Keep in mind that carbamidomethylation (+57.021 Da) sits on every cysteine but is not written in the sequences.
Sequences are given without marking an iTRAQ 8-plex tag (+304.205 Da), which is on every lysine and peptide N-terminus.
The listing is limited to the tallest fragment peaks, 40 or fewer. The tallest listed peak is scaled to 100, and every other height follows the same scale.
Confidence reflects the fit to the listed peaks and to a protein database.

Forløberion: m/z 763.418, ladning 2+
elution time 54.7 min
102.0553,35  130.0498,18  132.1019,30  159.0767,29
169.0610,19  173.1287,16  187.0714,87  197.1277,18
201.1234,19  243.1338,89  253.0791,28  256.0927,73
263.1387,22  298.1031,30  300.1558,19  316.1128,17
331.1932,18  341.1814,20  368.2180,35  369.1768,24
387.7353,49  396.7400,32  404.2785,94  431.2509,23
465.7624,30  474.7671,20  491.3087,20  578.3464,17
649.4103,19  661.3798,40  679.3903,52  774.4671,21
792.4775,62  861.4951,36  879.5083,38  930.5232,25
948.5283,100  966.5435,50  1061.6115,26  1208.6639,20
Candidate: VSSTLSSLEGEL, 0.99
Monoisotopic mass: 1524.8190 Da
Matched intensity: 68%
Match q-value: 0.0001
Peptide ends: one end was not made by the enzyme
Stretches of unproven order: L8-E9, G10-E11
Labelled peaks: 102.06 (E immonium), 132.10 (y1), 159.08 (internal EG-CO), 169.06 (internal EG-H2O), 173.13 (internal LS-CO), 187.07 (internal EG), 201.12 (internal LS), 243.13 (y2-H2O), 298.10 (internal EGE-H2O), 300.16 (y3-H2O), 316.11 (internal EGE), 404.28 (b1), 491.31 (b2), 578.35 (b3), 661.38 (b4-H2O), 679.39 (b4), 774.47 (b5-H2O), 792.48 (b5), 861.50 (b6-H2O), 879.51 (b6), 948.53 (b7-H2O), 966.54 (b7), 1061.61 (b8-H2O), 1208.66 (b9)

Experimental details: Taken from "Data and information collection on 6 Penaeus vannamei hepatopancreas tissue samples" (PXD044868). The sample is from Penaeus vannamei. Sample details: material: hepatopancreas; treatment: white spot syndrome virus infection; time: 12 h post infection. The proteins had been digested by trypsin. Instrument: Q Exactive HF.